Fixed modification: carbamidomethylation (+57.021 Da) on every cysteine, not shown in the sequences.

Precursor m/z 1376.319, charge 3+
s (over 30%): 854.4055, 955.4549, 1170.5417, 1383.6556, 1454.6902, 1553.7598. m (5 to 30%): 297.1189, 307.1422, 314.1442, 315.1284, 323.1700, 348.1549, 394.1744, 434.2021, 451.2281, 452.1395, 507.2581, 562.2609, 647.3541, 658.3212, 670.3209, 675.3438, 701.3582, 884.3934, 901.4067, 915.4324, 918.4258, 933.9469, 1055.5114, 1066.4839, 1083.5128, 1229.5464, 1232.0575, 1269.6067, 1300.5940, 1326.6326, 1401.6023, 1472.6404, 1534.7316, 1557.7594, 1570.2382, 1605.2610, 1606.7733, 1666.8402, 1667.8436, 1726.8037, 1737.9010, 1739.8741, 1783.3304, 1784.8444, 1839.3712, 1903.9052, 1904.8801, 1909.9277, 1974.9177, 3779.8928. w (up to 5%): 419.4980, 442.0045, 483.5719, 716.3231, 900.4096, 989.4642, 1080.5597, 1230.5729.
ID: FTGQQINEAACDLAREVANEGDALVAGGVSQTPSYLSCK, near certain, 99%
PTMs: only the fixed ones | Elemental formula: C173H276N50O63S2 | Calculated mass: 4125.9372 Da | Matched intensity: 77% | Bond coverage: 22 of 38 | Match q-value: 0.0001 | Precursor neutral mass: 4125.935 Da | Residues the ladder does not order: F1-Q4, N7-E8, A10-V17, N19-E20, G21-A23, P33-S34, C38-K39
Peak identities:
297.1189  int(NEA-H2O)
307.1422  y(2)
314.1442  int(GQQ)
315.1284  int(NEA)
348.1549  int(PSY)
394.1744  y(3)
434.2021  b(4)
507.2581  y(4)
562.2609  b(5)
647.3541  a(6)
658.3212  b(6)-NH3
670.3209  y(5)
675.3438  b(6)
854.4055  y(7)
901.4067  b(8)-NH3
918.4258  b(8)
955.4549  y(8)
989.4642  b(9)
1066.4839  y(9)-NH3
1083.5128  y(9)
1170.5417  y(10)
1269.6067  y(11)
1326.6326  y(12)
1383.6556  y(13)
1454.6902  y(14)
1553.7598  y(15)
1605.2610  y(31)++
1666.8402  y(16)
1667.8436  y(16) iso1
1726.8037  y(33)++
1783.3304  y(34)++
1903.9052  b(17)
1909.9277  y(19)
1974.9177  b(18)

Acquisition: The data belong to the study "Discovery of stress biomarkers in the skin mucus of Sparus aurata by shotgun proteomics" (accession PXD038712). Sample origin: Sparus aurata. The sample: material: skin mucus; treatment: hypoxia. The digestion used trypsin. Instrument of acquisition: Q Exactive.